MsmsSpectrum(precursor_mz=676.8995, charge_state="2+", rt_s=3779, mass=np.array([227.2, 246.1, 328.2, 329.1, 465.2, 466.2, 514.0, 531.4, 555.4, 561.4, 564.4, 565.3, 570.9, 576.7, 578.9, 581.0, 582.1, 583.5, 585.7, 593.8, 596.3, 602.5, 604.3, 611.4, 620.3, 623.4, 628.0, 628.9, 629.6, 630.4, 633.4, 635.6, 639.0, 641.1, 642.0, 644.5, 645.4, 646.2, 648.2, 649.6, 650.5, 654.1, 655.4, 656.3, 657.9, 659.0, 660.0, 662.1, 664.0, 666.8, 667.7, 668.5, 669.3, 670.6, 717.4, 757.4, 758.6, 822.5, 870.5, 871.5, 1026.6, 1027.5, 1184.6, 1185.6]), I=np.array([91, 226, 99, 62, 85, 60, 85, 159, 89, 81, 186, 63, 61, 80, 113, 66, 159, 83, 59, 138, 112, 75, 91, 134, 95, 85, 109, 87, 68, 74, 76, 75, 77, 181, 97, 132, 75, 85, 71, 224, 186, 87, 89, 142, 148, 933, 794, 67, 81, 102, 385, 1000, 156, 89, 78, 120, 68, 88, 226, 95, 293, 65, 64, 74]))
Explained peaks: nothing assigned
Top candidate: unknown
Measured neutral mass: 1351.784 Da

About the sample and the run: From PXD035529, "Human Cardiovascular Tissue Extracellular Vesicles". The sample: organism: Homo sapiens; material: carotid artery tissue extracellular vesicles. Proteins were digested with trypsin. MS instrument: Orbitrap Fusion Lumos | fragmentation: CID. Expect fragment mass errors of up to 0.5 m/z.